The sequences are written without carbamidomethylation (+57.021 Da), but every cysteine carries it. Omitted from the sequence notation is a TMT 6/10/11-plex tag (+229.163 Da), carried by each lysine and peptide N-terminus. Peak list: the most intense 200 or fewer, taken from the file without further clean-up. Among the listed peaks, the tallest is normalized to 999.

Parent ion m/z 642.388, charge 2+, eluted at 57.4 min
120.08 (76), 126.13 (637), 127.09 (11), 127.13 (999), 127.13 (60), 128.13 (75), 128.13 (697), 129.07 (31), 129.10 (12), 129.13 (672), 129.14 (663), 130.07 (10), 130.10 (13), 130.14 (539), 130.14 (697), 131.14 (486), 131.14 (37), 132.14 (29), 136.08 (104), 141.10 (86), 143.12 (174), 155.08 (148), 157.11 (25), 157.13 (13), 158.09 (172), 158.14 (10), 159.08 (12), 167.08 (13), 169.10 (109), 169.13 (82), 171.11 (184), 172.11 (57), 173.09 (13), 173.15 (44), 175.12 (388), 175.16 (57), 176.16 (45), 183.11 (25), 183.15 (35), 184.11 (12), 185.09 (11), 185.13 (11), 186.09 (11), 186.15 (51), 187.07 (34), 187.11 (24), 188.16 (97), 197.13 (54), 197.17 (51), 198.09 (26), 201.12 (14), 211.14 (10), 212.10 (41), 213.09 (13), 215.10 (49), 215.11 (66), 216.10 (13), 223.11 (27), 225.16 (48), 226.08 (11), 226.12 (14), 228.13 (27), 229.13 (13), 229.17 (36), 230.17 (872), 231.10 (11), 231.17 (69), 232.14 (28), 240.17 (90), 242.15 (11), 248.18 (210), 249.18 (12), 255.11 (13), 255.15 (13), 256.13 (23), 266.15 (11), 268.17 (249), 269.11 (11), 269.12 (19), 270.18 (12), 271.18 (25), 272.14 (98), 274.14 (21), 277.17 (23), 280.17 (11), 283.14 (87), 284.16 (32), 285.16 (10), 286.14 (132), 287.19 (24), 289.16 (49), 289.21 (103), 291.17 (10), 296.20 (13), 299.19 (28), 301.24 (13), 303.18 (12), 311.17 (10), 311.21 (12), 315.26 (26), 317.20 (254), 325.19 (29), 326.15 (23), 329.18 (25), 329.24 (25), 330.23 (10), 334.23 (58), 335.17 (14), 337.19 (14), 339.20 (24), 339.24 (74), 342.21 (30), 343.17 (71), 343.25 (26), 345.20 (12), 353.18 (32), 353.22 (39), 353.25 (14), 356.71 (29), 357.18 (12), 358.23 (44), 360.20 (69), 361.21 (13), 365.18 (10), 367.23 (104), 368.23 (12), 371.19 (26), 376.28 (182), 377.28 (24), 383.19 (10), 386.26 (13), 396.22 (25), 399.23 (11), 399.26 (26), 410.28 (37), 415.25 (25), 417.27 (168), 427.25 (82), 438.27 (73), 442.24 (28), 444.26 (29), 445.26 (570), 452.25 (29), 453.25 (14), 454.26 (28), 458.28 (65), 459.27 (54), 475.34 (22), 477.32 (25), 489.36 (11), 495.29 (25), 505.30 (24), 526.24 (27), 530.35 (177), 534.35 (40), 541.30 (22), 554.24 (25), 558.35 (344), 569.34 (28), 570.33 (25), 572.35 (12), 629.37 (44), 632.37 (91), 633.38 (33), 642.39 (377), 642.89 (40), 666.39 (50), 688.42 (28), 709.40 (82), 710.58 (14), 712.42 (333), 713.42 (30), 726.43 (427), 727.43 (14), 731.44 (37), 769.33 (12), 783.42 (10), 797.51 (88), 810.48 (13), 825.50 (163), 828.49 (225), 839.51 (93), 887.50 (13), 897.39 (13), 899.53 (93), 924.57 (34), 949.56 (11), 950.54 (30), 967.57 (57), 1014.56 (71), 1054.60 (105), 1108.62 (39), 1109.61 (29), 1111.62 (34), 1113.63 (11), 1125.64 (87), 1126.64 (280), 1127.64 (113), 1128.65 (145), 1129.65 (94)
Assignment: SQLPGIVAGGR (confidence 0.99)
Mods: only the fixed ones; Calculated monoisotopic mass: 1282.7560 Da; Matched intensity: 66%; From protein: Antithrombin-III (Serpinc1, P32261); Position in protein: 382-392; Protein's organism: Mus musculus; Order not fixed by the main ion series: none
Annotation:
  126.13 reporter ion
  127.13 reporter ion
  127.13 reporter ion
  128.13 reporter ion
  128.13 reporter ion
  129.13 reporter ion
  129.14 reporter ion
  130.14 reporter ion
  130.14 reporter ion
  131.14 reporter ion
  131.14 reporter ion
  132.14 reporter ion isotope
  157.11 y1-H2O
  158.09 y1-NH3
  175.12 y1
  186.09 int. AGG
  215.11 y2-NH3
  228.13 int. VAG
  230.17 whole tag
  231.17 whole tag isotope
  232.14 y2
  268.17 int. LPG
  270.18 int. GIV
  272.14 y3-NH3
  285.16 int. VAGG
  289.16 y3
  289.21 a1
  317.20 b1
  339.20 int. QLP
  343.17 y4-NH3
  360.20 y4
  367.23 int. PGIV
  396.22 int. QLPG
  417.27 a2
  427.25 b2-H2O
  438.27 int. PGIVA
  442.24 y5-NH3
  445.26 b2
  459.27 y5
  495.29 int. PGIVAG
  530.35 a3
  558.35 b3
  572.35 y6
  629.37 y7
  642.39 p^2
  642.89 p^2 isotope
  709.40 y8-NH3
  712.42 b5
  713.42 b5 isotope
  726.43 y8
  727.43 y8 isotope
  797.51 a6
  825.50 b6
  839.51 y9
  924.57 b7
  950.54 y10-NH3
  967.57 y10

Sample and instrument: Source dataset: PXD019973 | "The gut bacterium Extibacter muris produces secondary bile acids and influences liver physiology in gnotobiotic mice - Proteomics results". In terms of species, the sample is from Mus musculus. Protease used: trypsin. Instrument | Q Exactive HF.